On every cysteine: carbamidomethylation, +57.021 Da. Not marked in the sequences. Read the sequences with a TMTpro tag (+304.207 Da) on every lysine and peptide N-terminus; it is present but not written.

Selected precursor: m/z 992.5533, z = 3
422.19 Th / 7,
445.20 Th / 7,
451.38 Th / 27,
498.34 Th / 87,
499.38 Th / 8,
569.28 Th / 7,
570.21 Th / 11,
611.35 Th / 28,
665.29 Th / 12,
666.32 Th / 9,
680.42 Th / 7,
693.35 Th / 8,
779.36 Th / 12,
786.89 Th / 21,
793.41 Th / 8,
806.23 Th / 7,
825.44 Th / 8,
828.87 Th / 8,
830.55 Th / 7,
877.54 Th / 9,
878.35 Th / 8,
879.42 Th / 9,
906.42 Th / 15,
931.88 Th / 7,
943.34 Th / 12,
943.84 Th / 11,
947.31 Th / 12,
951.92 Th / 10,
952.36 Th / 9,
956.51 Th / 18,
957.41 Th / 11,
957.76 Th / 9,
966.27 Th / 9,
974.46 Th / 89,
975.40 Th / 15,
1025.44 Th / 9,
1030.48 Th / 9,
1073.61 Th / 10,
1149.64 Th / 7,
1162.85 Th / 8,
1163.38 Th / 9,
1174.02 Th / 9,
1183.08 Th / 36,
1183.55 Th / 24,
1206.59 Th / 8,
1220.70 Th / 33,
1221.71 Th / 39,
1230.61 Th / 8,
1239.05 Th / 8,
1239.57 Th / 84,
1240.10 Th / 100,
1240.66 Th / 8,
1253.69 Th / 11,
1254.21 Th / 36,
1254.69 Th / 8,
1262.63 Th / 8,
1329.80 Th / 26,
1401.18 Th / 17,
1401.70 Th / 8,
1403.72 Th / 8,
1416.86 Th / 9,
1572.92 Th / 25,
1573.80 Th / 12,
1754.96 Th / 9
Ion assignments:
| m/z | ion |
|---|---|
| 498.34 | y4 |
| 611.35 | y5 +L |
| 825.44 | y7 +DV |
| 1073.61 | y9 +FT |
| 1403.72 | y13 |
| 1030.48 | b7 |
| 1329.80 | b9 +WL |
| 1416.86 | b10 +S |
| 1572.92 | b12 +GV |
| 786.89 | b12 2+ |
| 830.55 | b13 2+ +S |
| 951.92 | b16 2+ +GDA |
| 1025.44 | b17 2+ +F |
| 1183.08 | b20 2+ +TDV |
| 1240.10 | b21 2+ +L |
| 1401.18 | b24 2+ +PLL |
| 1174.02 | b20-H2O 2+ |
| 1230.61 | b21-H2O 2+ |
| 499.38 | y4 iso1 |
| 1573.80 | b12 iso1 |
Ranking:
1. LLGLVDDWLSGVSGDAFTDVLPLLR | 0.90
Modified residues: only the fixed ones
Chemical formula: C131[13C]7H220N30[15N]2O40
Calculated monoisotopic mass: 2974.6340 Da
Backbone bonds with an ion: 11 of 24
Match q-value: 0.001
From protein: Uncharacterized protein (KY5_4895, A0A291QEN5)
Location: 702-726
Taxon: Streptomyces formicae
Neutral mass: 2974.638 Da
Residues the ladder does not order: L1-D7, W8-L9, G11-V12, G14-A16, D19-V20, P22-L24

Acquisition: Sample species: Streptomyces formicae. Recorded for this sample: material: whole-cell biomass; medium: SFM agar; time: 5 days growth. The digestion used trypsin. Acquisition: CID on Orbitrap Eclipse. MS2 resolution: low (0.5 m/z tolerance).